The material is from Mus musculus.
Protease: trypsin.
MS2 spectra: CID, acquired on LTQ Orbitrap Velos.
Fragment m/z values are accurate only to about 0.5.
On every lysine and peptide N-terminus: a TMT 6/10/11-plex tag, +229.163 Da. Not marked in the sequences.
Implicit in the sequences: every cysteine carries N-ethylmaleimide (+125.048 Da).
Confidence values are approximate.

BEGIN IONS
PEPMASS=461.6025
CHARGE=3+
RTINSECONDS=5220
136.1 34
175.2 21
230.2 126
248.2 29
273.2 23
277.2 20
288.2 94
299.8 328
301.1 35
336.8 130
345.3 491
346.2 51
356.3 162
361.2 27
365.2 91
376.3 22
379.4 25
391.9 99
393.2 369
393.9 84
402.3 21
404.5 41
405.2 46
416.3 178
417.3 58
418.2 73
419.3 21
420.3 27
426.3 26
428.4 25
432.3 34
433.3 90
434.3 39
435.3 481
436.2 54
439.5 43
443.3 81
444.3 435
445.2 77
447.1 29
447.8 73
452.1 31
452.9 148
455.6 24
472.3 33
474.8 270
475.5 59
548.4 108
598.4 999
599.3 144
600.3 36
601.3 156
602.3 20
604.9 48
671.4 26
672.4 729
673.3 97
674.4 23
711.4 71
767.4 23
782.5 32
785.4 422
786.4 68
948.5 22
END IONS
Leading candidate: ELEALYFLR, 99%
Chemical formula: C63[13C]4H104N13[15N]O17
Theoretical neutral mass: 1381.7808 Da
Intensity explained: 71%
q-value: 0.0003
Protein: Electron transfer flavoprotein regulatory factor 1 (Etfrf1, Q91V16)
Position in protein: 63-71
Taxon: Mus musculus
Interpreted peaks: 136.1 [imm. Y], 175.2 [y1], 288.2 [y2], 299.8 [y4^2], 336.8 [b4^2], 356.3 [y5^2], 391.9 [y6^2], 393.2 [b5^2], 418.2 [y3-NH3], 419.3 [y3-NH3 iso1], 435.3 [y3], 436.2 [y3 iso1], 444.3 [a2], 472.3 [b2], 474.8 [b6^2], 548.4 [b7^2], 598.4 [y4], 599.3 [y4 iso1], 601.3 [b3], 602.3 [b3 iso1], 604.9 [b8^2], 672.4 [b4], 673.3 [b4 iso1], 711.4 [y5], 782.5 [y6], 785.4 [b5], 786.4 [b5 iso1], 948.5 [b6]